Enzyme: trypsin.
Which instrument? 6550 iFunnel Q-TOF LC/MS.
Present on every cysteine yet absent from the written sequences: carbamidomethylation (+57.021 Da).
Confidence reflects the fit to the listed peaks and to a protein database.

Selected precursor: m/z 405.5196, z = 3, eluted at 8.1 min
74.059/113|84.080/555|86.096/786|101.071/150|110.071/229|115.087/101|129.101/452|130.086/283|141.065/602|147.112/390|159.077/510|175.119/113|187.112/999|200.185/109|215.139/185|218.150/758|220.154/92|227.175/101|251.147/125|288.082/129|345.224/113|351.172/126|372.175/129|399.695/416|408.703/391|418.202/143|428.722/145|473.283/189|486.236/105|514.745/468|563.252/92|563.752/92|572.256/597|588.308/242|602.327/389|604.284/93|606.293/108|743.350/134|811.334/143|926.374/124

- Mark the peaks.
  y1 +K	147.112
y1^2+	74.059
y2 +A	218.150
y5 +CLD	606.293
y6 +H	743.350
y6^2+	372.175
y7^2+ +L	428.722
y8^2+ +D	486.236
y9^2+ +G	514.745
y10^2+ +D	572.256
y1-H2O	129.101
y1-NH3	130.086
y10-H2O^2+	563.252
y10-NH3^2+	563.752
a2	159.077
int. DGD	288.082
imm(K-NH3)	84.080
imm(L/I)	86.096
imm(H)	110.071

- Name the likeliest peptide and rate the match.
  {"ADGDLHCLDAK": "very high"}

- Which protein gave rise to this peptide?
  Succinate--CoA ligase [ADP-forming] subunit beta (sucC, A0A7L9GES1), residues 205 to 215.

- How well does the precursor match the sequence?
  The calculated m/z is 405.5205, so the error is -2.3 ppm.

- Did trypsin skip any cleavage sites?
  Zero missed sites.

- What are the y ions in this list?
  y1, y2, y5, y6, y7, y8, y9 and y10.